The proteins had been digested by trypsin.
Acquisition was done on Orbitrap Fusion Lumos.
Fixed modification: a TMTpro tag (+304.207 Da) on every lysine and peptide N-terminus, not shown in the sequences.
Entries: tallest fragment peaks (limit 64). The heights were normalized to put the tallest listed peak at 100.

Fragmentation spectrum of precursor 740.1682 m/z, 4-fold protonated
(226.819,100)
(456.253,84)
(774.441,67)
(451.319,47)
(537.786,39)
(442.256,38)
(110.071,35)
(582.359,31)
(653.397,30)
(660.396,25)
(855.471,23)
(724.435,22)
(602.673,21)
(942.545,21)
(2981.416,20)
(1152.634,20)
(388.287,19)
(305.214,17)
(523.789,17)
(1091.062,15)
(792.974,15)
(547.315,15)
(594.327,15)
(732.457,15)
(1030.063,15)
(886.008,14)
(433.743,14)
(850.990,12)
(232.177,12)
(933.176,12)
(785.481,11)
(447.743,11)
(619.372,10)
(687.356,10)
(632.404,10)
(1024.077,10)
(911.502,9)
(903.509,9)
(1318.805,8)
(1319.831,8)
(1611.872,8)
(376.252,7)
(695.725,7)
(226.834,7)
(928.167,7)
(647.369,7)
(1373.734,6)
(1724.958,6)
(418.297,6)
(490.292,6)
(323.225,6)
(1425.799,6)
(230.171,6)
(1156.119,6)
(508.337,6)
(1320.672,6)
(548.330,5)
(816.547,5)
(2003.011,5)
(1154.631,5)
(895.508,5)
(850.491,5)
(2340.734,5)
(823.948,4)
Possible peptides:
  ANGLNHYLADKPTVMAAMK (99%)
Mass error: -0.4 ppm
Share of listed intensity explained: 60%
Bond coverage: 16 of 18
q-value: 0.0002
Residues the ladder does not order: P12-V14
Fragment ions: 451.319 (y1), 582.359 (y2), 653.397 (y3), 724.435 (y4), 855.471 (y5), 1152.634 (y8), 792.974 (y9(2+)), 850.491 (y10(2+)), 886.008 (y11(2+)), 942.545 (y12(2+)), 1024.077 (y13(2+)), 376.252 (b1), 490.292 (b2), 547.315 (b3), 660.396 (b4), 774.441 (b5), 911.502 (b6), 456.253 (b6(2+)), 537.786 (b7(2+)), 594.327 (b8(2+)), 687.356 (b10(2+)), 903.509 (b11(2+)), 602.673 (b11(3+)), 447.743 (b6-17(2+)), 632.404 (a4), 619.372 (int(ADK)), 732.457 (int(LADK)), 110.071 (Imm-H), 305.214 (whole tag)